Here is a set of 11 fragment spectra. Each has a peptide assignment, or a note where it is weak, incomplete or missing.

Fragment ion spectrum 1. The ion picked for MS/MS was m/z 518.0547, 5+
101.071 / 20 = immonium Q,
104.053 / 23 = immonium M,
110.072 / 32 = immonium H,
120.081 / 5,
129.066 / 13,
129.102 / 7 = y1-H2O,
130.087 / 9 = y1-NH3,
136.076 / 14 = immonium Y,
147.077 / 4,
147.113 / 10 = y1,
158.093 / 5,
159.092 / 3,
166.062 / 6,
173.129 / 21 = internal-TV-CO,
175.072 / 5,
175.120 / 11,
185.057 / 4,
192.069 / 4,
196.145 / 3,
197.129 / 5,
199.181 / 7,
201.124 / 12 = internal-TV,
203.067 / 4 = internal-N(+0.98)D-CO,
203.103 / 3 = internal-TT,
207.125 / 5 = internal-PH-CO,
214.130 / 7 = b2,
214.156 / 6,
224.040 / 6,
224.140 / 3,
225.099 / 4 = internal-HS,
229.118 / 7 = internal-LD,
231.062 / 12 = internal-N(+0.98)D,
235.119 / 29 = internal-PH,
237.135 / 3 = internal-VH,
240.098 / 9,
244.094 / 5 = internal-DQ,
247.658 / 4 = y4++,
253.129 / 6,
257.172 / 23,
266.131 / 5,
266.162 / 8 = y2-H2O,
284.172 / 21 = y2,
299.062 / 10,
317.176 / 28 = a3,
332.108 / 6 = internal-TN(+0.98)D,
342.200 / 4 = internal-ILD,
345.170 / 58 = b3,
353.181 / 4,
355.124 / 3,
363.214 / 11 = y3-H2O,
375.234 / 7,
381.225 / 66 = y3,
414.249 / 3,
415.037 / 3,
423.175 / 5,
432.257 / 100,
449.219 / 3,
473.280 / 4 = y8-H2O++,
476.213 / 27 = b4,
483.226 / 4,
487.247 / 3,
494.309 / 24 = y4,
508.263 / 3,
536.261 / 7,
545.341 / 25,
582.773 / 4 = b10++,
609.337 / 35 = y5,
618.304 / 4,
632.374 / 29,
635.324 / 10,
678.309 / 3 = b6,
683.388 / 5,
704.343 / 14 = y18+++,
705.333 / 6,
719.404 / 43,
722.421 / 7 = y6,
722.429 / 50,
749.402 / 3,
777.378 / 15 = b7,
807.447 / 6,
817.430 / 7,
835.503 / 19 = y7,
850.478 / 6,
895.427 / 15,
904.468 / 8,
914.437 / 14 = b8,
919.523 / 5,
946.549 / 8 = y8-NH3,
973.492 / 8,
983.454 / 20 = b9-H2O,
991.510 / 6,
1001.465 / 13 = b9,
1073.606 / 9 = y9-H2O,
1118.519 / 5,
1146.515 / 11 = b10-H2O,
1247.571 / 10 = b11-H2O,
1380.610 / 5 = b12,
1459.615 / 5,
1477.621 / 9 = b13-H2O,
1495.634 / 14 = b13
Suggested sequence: RGMMTTVHSYTN(+0.98)DQQILDLPHK (95%)

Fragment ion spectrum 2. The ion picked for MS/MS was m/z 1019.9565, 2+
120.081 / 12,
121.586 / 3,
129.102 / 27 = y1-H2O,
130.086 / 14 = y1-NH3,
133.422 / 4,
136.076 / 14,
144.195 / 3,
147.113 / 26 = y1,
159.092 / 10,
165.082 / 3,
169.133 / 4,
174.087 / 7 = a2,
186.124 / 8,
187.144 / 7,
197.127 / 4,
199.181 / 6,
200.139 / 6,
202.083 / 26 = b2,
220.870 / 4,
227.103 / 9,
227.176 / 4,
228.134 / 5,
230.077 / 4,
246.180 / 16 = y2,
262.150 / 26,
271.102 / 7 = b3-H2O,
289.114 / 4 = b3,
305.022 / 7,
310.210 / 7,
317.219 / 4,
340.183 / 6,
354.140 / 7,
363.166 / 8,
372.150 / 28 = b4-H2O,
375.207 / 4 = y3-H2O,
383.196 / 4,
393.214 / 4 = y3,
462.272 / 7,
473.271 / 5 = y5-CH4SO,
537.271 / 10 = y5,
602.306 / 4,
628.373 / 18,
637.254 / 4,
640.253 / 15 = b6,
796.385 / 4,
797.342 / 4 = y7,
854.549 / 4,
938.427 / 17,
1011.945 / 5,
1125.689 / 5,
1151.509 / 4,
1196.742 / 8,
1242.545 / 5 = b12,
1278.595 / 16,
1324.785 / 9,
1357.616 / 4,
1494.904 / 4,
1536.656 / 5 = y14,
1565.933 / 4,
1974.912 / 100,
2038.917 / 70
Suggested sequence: NSSTIDALSTMVMEGSM(+15.99)VK with a sodium ion in place of a proton (+21.982 Da) (unlocalised) (85%)

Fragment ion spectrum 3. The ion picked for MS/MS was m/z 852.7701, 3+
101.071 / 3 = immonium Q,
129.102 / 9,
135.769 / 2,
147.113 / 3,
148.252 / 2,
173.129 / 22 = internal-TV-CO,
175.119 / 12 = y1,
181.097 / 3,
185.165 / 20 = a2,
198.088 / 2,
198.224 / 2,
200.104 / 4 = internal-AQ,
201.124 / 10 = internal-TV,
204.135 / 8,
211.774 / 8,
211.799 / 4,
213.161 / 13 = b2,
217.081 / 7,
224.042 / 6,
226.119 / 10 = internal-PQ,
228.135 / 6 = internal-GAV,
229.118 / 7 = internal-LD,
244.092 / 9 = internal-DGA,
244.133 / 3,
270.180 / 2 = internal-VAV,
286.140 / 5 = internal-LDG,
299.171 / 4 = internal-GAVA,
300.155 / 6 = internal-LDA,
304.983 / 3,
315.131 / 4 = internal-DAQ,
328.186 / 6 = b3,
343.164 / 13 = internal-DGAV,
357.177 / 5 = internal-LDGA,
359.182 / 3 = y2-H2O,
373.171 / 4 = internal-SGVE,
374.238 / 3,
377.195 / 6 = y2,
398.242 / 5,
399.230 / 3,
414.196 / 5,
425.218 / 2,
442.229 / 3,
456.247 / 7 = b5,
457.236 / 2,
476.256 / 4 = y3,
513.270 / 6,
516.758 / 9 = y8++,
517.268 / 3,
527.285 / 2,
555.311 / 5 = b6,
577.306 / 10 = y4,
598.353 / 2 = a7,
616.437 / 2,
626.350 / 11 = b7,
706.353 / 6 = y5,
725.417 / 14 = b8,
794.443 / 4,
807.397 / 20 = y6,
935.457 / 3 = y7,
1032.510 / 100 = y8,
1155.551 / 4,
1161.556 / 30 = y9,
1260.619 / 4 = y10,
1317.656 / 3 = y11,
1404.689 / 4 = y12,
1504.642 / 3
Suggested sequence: VLDGAVAVLDAQSGVEPQTETVW(+15.99)R (90%)

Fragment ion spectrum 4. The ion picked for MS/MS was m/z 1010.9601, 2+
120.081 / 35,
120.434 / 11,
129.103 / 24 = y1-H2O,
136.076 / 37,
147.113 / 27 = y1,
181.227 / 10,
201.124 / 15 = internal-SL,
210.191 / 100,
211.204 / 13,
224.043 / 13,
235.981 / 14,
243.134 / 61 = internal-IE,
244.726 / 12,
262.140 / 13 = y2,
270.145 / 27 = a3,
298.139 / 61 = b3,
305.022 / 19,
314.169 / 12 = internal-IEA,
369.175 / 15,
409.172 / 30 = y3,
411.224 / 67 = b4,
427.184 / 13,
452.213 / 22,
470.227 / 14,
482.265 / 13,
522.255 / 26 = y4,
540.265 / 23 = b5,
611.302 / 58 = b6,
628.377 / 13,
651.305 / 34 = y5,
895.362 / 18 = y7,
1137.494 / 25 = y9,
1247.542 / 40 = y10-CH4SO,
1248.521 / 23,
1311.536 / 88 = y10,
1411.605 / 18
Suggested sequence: N[-17.0265]SLIEAVC[+71.0371]ELDEELM[+15.9949]DK (40%)

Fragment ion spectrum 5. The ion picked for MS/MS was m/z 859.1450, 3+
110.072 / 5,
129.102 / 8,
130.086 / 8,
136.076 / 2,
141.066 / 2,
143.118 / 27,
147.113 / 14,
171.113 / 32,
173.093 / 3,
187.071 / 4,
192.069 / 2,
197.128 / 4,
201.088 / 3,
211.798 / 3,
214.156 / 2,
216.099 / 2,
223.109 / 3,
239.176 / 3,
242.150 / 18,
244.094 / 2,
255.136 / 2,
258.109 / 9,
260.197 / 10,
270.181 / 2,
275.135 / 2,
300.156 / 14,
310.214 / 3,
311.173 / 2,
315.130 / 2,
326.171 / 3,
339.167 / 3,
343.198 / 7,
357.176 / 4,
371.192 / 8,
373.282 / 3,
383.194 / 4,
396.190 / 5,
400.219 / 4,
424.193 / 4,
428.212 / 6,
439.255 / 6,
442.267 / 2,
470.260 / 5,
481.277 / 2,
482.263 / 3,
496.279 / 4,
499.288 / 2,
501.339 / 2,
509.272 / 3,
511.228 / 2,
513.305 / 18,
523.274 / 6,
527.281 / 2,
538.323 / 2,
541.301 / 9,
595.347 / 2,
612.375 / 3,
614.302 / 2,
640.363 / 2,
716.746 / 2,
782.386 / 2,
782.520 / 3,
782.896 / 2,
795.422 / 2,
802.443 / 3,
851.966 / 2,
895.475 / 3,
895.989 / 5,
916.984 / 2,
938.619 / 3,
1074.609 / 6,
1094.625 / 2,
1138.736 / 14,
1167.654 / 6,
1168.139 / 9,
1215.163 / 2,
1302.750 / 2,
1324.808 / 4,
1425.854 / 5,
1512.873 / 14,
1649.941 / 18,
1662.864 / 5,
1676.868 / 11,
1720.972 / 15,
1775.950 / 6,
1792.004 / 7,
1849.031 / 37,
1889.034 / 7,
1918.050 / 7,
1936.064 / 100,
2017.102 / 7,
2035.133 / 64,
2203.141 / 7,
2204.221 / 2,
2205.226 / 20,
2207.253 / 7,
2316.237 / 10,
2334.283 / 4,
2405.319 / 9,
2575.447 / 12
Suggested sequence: unidentified

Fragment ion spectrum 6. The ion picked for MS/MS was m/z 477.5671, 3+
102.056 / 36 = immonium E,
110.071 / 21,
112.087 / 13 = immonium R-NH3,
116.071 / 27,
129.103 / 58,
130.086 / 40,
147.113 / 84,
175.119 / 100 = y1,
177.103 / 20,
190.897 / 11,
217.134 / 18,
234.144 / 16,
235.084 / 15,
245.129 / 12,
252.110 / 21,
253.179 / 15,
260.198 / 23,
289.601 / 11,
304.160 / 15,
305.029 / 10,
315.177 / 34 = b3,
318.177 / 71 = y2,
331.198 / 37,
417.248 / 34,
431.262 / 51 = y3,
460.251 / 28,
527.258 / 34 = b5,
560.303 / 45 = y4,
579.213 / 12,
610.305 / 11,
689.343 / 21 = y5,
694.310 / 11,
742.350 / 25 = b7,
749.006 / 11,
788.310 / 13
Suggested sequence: GTRPDTNEEIE(+14.02)R (60%) or GTRPDTNEE(+14.02)IER (30%)
Same sequence; the site is what is uncertain.

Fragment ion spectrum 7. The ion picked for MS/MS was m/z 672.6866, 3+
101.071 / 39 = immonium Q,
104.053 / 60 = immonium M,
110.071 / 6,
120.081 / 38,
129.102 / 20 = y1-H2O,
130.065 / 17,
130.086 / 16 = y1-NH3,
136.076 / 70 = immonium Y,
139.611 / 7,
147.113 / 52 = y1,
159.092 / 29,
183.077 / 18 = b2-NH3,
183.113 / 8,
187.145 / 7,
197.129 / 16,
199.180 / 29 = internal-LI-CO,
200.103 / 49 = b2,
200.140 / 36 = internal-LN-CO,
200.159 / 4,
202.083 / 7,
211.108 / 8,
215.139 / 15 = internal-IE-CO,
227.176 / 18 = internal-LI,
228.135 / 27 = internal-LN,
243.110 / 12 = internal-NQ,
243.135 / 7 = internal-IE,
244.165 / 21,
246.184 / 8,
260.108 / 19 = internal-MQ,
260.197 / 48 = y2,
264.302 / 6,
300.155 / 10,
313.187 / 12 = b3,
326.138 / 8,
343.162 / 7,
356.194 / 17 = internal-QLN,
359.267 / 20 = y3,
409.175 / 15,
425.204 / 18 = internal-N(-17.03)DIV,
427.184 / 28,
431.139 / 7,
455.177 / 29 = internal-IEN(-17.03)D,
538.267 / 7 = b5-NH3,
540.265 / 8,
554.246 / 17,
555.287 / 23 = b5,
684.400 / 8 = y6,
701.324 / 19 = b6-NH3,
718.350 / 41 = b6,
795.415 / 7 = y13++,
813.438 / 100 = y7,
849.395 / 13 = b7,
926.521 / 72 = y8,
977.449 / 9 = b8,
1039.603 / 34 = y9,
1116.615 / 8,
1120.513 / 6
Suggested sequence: AQLNQYMQLIEN(-17.03)DIVLK (70%)

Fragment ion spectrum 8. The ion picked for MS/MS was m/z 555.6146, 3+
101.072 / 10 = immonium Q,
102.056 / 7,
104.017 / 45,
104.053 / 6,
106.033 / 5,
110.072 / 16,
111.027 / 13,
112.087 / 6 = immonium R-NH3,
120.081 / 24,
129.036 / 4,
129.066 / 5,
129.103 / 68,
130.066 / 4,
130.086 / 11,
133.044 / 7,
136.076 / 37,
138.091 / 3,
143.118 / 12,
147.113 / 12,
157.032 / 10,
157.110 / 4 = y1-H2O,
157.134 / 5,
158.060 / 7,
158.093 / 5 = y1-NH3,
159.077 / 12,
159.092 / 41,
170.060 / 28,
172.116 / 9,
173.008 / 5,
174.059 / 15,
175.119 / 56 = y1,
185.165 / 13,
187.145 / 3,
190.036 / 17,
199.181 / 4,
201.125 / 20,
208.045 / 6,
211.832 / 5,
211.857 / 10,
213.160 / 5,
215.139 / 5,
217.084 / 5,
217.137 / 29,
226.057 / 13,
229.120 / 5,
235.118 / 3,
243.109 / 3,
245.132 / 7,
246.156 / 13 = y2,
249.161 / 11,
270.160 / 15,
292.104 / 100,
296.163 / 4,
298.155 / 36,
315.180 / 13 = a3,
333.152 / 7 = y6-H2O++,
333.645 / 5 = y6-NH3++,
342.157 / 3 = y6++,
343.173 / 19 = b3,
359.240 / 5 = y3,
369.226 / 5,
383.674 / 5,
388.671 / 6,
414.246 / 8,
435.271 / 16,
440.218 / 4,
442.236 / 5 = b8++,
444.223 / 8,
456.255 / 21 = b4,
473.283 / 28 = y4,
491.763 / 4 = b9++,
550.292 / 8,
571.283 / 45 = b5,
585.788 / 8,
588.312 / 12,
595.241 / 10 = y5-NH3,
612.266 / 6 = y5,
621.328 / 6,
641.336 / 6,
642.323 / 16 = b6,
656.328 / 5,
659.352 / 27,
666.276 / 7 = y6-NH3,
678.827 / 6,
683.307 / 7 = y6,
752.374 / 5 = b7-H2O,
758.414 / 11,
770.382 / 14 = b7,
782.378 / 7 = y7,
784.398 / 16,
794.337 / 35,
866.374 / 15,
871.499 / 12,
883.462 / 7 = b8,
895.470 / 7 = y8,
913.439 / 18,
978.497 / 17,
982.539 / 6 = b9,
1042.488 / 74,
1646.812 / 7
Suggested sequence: RADLDAQLVADNIAR, carrying an aluminium ion in place of three protons (+23.958 Da) at an undetermined site (90%)

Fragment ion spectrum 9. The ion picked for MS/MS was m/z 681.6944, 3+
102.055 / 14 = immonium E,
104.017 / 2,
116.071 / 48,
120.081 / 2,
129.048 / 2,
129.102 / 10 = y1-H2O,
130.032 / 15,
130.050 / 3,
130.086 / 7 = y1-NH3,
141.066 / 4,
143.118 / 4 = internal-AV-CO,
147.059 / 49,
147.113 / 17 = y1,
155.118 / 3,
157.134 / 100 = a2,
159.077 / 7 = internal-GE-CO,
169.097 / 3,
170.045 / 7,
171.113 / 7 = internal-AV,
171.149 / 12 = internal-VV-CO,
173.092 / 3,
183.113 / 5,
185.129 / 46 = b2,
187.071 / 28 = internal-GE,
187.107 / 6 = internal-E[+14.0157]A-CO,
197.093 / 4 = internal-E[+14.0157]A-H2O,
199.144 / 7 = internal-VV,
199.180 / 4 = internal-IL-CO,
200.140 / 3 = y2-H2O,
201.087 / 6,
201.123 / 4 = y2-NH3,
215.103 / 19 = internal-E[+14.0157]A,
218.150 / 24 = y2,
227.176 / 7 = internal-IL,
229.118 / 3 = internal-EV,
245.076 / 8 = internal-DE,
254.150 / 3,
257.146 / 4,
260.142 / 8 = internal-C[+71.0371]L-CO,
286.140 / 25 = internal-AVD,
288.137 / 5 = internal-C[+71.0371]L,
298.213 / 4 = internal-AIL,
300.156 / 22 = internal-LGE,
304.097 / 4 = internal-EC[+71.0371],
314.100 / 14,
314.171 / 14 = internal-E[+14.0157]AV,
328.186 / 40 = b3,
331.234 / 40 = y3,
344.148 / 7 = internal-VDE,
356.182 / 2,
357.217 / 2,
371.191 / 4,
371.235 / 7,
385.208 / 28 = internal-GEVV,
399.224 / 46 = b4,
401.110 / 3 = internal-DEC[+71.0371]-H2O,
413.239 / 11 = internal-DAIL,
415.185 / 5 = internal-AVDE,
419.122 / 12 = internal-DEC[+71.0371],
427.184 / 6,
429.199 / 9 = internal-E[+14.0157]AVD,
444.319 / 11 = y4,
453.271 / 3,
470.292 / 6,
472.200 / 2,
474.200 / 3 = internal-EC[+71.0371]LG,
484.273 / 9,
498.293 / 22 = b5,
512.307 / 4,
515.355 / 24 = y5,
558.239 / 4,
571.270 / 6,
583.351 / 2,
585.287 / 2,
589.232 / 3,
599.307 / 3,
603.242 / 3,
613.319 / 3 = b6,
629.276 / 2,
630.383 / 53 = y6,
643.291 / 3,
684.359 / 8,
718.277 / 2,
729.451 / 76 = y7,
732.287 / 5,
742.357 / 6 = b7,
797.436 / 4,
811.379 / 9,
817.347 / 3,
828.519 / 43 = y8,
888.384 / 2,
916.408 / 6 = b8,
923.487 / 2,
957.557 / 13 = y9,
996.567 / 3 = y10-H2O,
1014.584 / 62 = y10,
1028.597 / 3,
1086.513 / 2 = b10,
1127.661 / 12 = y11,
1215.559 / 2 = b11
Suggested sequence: AIE[+14.0157]AVDEC[+71.0371]LGEVVDAILAK (30%) or AIEAVDE[+14.0157]C[+71.0371]LGEVVDAILAK (5%)
Same sequence; the site is what is uncertain.

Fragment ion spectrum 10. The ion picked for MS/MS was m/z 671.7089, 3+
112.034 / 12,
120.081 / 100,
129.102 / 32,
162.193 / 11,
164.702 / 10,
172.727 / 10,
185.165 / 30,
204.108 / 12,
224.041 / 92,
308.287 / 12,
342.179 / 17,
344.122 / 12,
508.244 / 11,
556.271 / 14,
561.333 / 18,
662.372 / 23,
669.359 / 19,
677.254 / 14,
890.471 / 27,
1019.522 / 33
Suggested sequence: no peptide assigned

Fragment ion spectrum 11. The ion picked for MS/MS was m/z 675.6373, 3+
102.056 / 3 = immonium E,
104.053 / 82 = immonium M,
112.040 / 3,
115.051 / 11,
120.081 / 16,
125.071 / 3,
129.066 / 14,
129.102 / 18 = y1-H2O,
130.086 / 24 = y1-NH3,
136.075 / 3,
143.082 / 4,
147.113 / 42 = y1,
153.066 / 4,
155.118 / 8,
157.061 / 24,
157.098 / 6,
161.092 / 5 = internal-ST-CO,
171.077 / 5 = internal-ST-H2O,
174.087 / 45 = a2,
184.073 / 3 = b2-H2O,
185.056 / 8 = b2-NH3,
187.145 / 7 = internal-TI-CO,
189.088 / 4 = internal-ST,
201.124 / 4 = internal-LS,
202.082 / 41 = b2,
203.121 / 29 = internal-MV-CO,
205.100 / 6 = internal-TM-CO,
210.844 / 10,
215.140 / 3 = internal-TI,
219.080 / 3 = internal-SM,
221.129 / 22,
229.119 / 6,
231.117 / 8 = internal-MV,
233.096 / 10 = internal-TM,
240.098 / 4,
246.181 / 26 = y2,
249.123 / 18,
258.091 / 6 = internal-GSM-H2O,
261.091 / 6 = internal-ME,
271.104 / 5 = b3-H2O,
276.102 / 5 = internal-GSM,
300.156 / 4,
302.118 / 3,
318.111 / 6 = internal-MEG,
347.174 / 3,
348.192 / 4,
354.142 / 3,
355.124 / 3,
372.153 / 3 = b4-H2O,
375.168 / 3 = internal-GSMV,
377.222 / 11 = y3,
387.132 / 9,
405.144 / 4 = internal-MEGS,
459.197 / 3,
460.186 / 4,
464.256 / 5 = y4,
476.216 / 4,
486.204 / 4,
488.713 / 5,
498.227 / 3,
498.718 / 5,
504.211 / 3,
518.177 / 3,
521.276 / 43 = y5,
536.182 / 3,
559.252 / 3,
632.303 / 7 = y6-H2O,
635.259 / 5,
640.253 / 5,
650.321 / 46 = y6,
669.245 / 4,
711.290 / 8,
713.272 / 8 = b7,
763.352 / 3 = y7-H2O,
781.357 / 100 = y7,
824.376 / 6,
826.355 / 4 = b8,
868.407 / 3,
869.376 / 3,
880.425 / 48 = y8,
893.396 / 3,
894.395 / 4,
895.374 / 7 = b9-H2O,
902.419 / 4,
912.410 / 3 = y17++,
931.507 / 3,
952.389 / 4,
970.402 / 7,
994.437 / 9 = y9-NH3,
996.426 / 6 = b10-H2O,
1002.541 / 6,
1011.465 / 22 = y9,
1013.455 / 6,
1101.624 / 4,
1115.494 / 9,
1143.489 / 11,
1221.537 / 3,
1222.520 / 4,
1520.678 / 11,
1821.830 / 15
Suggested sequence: NSSTIDALSTMVMEGSMVK, carrying an aluminium ion in place of three protons (+23.958 Da) at an undetermined site (90%)

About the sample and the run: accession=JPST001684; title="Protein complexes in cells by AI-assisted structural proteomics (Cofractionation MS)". The biological material was derived from Bacillus subtilis subsp. subtilis str. 168. The enzyme used for digestion was trypsin. Note that the instrument was Q Exactive.